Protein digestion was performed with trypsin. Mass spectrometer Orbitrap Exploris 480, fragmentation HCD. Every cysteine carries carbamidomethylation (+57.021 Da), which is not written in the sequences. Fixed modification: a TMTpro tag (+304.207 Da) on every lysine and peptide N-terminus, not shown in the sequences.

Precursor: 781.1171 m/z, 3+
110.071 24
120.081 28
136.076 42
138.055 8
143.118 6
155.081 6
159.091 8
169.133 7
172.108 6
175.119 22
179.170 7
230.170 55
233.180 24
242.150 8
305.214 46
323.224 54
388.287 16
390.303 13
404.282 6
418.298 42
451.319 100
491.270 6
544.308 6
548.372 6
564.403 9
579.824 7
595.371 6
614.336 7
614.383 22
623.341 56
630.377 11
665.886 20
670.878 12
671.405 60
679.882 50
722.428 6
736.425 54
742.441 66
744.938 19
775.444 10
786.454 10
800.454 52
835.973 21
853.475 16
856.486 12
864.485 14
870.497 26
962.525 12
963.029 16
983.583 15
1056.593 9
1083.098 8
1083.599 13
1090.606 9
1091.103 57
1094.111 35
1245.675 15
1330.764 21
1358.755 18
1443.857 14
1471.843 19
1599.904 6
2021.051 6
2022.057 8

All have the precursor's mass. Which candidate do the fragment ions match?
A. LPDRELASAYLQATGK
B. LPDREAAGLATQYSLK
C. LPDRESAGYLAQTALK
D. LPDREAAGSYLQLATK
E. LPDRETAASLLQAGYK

It's E: LPDRETAASLLQAGYK.

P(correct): 99%
Peaks accounted for:
- y1, 451.32
- y4, 742.44
- y3, 671.41
- b9++, 623.34
- b11++, 736.43
- b12++, 800.45
- b10++, 679.88
- intact tag, 305.21
- b1, 418.30
- Y immonium, 136.08
- y5, 870.50
- y2, 614.38
- b13++, 835.97
- a10, 1330.76
- b11, 1471.84
- b10, 1358.76
- y15++ 13C, 963.03
- y5-NH3, 853.48
- y6, 983.58
- b9, 1245.68
- a11, 1443.86
- b14++, 864.49
- a1, 390.30
- y15++, 962.53
- y13++, 856.49
- b10-H2O++, 670.88
- b3, 630.38
- precursor-NH3+++, 775.44
- int(LQ), 242.15
- b8++, 579.82
- b9-H2O++, 614.34
- b12, 1599.90
- b7++, 544.31